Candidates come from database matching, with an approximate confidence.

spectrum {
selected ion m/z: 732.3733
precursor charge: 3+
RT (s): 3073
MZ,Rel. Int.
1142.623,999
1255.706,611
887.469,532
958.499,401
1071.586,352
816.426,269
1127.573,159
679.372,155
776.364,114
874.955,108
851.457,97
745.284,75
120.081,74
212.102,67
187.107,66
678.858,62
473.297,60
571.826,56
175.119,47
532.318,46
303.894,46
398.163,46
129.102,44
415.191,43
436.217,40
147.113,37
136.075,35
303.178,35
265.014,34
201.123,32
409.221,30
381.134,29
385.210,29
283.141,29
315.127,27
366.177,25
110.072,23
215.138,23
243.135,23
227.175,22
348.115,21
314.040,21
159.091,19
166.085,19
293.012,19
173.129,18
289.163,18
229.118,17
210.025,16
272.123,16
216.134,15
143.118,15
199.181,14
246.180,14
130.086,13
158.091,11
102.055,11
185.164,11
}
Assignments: y1 (175.119), y5 (679.372), y6 (816.426), y7 (887.469), y8 (958.499), y9 (1071.586), y10 (1142.623), y11 (1255.706), y1-NH3 (158.091), y3-H2O (385.210), a2 (187.107), II-CO internal (199.181), ID-CO internal (201.123), PN internal (212.102), II internal (227.175), ID internal (229.118), ADQ internal (315.127), PNAD internal (398.163), imm. E (102.055), imm. H (110.072), imm. Y (136.075)
Peptide candidates:
1) DVPNADQAEIALAAHYIIDR: 90%
Modifications: none
Explained intensity: 71%
Cleavages seen: 8 of 19
Protein: Polycystin cation channel PKD1/PKD2 domain-containing protein (PPAR00522_LOCUS3348, A0A7S0YB92)
Observed mass: 2194.098 Da
Stretches of unproven order: D1-E9, Y16-D19

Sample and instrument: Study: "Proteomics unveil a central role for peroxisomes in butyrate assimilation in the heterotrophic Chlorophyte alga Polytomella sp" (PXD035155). The analysed material came from Polytomella sp. SAG 198.80. Sample details: strain: SAG 198.80; material: cells; medium: HAP medium with acetate (1 gC/L); time: exponential growth phase. Enzyme used for proteolysis: trypsin. Mass spectrometer: Q Exactive HF.